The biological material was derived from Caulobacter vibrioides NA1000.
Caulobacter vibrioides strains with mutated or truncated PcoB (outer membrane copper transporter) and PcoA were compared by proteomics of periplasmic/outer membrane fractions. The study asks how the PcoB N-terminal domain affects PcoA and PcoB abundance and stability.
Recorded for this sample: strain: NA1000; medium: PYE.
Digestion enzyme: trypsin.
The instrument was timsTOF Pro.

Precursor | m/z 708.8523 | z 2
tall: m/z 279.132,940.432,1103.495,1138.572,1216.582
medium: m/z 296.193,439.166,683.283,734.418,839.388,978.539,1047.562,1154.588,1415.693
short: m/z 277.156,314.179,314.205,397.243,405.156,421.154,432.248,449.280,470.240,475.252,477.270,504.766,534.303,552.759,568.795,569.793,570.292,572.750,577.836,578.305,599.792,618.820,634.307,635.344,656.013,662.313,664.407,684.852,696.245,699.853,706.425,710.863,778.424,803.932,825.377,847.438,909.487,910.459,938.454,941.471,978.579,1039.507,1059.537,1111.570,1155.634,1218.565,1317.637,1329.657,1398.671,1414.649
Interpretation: VTIYTRPFC(+57.02)PY
Reliability: 0.99
Chemical formula: C67H97N15O17S; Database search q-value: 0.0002; Protein match: Glutaredoxin (CCNA_00872, A0A0H3C4T7); Species: Caulobacter vibrioides; Precursor neutral mass: 1415.690 Da; Order not shown by the fragments: P7-F8, P10-Y11
Assigned peaks: 277.156 int. IY; 279.132 y2; 296.193 b3-H2O; 314.205 b3; 405.156 int. PFC(+57.02); 421.154 y3-H2O; 439.166 y3; 477.270 b4; 534.303 int. IYTR; 569.793 b9++; 570.292 b9++ isotope; 599.792 y9-H2O++; 683.283 y5; 699.853 p-H2O++; 706.425 a6; 734.418 b6; 839.388 y6; 940.432 y7; 978.539 b8; 1103.495 y8; 1138.572 b9; 1216.582 y9; 1317.637 y10